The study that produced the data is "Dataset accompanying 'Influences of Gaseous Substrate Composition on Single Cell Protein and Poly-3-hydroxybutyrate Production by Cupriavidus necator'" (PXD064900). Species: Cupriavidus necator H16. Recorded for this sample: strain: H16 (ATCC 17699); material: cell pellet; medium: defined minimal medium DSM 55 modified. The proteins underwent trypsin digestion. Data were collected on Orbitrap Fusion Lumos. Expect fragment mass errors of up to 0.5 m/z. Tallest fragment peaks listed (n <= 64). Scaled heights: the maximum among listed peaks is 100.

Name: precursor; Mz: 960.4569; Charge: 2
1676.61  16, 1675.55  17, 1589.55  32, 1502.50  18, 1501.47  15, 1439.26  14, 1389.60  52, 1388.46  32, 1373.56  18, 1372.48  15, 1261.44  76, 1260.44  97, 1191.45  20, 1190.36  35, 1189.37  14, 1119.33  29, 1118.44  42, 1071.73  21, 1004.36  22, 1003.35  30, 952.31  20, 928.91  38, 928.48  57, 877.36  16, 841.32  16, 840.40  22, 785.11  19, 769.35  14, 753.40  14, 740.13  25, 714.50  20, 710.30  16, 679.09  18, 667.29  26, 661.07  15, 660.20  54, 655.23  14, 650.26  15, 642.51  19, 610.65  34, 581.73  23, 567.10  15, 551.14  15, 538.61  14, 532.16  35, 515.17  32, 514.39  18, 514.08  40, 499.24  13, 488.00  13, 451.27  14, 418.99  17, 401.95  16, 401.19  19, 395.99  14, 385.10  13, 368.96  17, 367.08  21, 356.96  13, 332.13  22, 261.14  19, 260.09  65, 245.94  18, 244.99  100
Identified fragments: {"b2": 244.99, "y2": 260.09, "b3": 332.13, "b4-18": 401.19, "b4": 418.99, "b5-18": 514.08, "b5": 532.16, "b6": 660.20, "b6 13C": 661.07, "y7": 753.40, "y8": 840.40, "y9": 1003.35, "y9 13C": 1004.36, "y10": 1118.44, "y10 13C": 1119.33, "y11": 1189.37, "y12": 1260.44, "y12 13C": 1261.44, "y13": 1388.46}
Candidates, best first: {"M(+15.99)PSSLQAADYSAASTYLK": "high"}
Calculated mass: 1918.8982 Da; Mass error: +0.5 ppm; Cleavages seen: 11 of 17; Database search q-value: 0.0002; Taxon: Cupriavidus necator; Precursor neutral mass: 1918.899 Da